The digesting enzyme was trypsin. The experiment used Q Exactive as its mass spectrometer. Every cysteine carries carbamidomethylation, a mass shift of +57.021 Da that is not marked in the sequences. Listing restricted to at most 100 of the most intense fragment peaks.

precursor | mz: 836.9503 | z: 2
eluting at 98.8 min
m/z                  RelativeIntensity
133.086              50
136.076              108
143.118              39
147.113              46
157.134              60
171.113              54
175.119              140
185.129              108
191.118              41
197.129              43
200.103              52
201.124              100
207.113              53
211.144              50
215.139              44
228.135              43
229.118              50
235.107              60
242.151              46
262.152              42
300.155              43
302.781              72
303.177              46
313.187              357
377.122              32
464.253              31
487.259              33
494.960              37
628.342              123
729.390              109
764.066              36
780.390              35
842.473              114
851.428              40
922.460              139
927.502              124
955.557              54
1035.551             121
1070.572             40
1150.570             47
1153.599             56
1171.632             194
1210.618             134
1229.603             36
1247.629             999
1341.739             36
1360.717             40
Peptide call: LAQLPDIAALFEQ(deam)SR
Conf.: 0.95
Lower-ranked matches: none
Elemental formula: C75H121N19O24
Error: +1.7 ppm
Intensity explained: 57%
Measured neutral mass: 1671.886 Da
Fragment matches: {"y1+": 175.119, "y2+": 262.152, "y6+": 780.390, "y7+": 851.428, "y8+": 922.460, "y9+": 1035.551, "y10+": 1150.570, "y11+": 1247.629, "y12+": 1360.717, "b2+": 185.129, "b3+": 313.187, "a2+": 157.134, "int(AQ)": 200.103, "int(DI-CO)": 201.124, "int(LP)": 211.144, "int(DI)": 229.118, "int(QL)": 242.151, "int(DIA)": 300.155}